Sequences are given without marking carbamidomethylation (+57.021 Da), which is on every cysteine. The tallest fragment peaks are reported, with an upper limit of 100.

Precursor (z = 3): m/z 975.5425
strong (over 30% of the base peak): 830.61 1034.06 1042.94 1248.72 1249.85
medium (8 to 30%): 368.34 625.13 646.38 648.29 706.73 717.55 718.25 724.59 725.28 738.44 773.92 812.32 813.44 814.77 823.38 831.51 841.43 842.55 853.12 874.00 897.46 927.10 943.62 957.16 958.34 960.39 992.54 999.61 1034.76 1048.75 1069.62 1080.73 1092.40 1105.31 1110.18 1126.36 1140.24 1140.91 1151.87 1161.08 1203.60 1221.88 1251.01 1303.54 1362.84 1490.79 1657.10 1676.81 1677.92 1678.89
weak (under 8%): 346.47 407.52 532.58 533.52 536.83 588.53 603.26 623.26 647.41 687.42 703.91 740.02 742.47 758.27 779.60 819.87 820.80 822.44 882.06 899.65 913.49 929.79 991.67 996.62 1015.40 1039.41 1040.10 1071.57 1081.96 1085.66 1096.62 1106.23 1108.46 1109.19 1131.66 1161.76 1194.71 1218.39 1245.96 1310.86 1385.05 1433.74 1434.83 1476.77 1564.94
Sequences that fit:
1. SMTDGLHVGPILLGTALPAHILAPSVTSR	99%
PTMs: none
Chemical formula: C130H218N36O38S
Calculated monoisotopic mass: 2923.5953 Da
Intensity explained: 51%
Cleavages seen: 12 of 28
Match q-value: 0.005
Measured neutral mass: 2923.606 Da
Peak labels: y6 = 646.38, y7 = 717.55, y8 = 830.61, y9 = 943.62, y10 = 1080.73, y12 = 1248.72, y12 2+ = 625.13, y21 2+ = 1042.94, y22 2+ = 1092.40, y23 2+ = 1161.08, y25 2+ = 1245.96, y26 2+ = 1303.54, b7 = 742.47, b8 = 841.43, b11 = 1108.46, b17 = 1676.81, b20 2+ = 991.67, b23 2+ = 1140.24, b8-H2O = 823.38, b12-H2O = 1203.60, b14-H2O 2+ = 687.42, y21-H2O 2+ or y21-NH3 2+ = 1034.06, y11 or y23-H2O 2+ = 1151.87, y6 isotope = 647.41, y8 isotope = 831.51, y12 isotope = 1249.85, b17 isotope = 1677.92

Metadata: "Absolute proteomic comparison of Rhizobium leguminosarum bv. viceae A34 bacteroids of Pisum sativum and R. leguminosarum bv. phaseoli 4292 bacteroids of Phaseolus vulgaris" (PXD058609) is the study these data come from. Sample conditions: material: root nodule bacteroids. The digesting enzyme was trypsin. The mass spectrometer used was LTQ Orbitrap, with CID as the fragmentation method. Fragment tolerance: 0.5 m/z.